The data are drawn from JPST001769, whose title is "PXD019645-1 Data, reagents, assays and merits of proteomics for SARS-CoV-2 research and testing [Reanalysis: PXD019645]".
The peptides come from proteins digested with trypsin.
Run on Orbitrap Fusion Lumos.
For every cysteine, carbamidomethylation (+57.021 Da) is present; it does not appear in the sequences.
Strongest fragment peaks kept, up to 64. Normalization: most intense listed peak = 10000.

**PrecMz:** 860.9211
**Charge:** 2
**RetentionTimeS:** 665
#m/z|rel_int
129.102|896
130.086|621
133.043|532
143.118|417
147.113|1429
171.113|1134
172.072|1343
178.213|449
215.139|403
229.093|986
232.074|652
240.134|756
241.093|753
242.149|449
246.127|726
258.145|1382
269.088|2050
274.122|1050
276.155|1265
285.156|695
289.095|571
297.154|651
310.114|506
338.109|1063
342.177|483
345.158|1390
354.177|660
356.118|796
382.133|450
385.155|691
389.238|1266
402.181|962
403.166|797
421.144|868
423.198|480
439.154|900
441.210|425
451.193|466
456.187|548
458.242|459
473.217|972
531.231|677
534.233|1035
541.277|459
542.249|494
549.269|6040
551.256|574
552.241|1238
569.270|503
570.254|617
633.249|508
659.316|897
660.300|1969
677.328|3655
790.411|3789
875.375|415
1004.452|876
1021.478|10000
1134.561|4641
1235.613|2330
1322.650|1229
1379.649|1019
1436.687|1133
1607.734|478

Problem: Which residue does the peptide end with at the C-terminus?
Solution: K = lysine.

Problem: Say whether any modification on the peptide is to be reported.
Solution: None.

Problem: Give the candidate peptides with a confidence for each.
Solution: {"IGNGGSTLCALQCLEK": "99%"}

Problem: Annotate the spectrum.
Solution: 147.113 -> y1+, 276.155 -> y2+, 389.238 -> y3+, 549.269 -> y4+, 677.328 -> y5+, 790.411 -> y6+, 1021.478 -> y8+, 1134.561 -> y9+, 1235.613 -> y10+, 1322.650 -> y11+, 1436.687 -> y13+, 171.113 -> b2+, 285.156 -> b3+, 342.177 -> b4+, 129.102 -> y1-H2O+, 130.086 -> y1-NH3+, 258.145 -> y2-H2O+, 659.316 -> y5-H2O+, 660.300 -> y5-NH3+, 1004.452 -> y8-NH3+, 569.270 -> b7-H2O+, 570.254 -> b7-NH3+, 143.118 -> a2+, 172.072 -> int(GN), 215.139 -> int(TL), 229.093 -> int(GNG), 232.074 -> int(CA), 242.149 -> int(LQ), 246.127 -> int(LC-CO), 274.122 -> int(LC), 289.095 -> int(QC), 345.158 -> int(LCA), 385.155 -> int(CLE-H2O), 402.181 -> int(LQC), 403.166 -> int(CLE), 458.242 -> int(LCAL), 473.217 -> int(CALQ), 133.043 -> immonium C(cam)

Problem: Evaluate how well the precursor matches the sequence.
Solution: The theoretical value, m/z 860.9215, yields a relative error of -0.4 ppm.

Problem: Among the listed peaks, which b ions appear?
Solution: b2, b3 and b4.

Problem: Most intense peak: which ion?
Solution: Identity of m/z 1021.478: y8+ - the last 8 residues (CALQCLEK), charge 1+.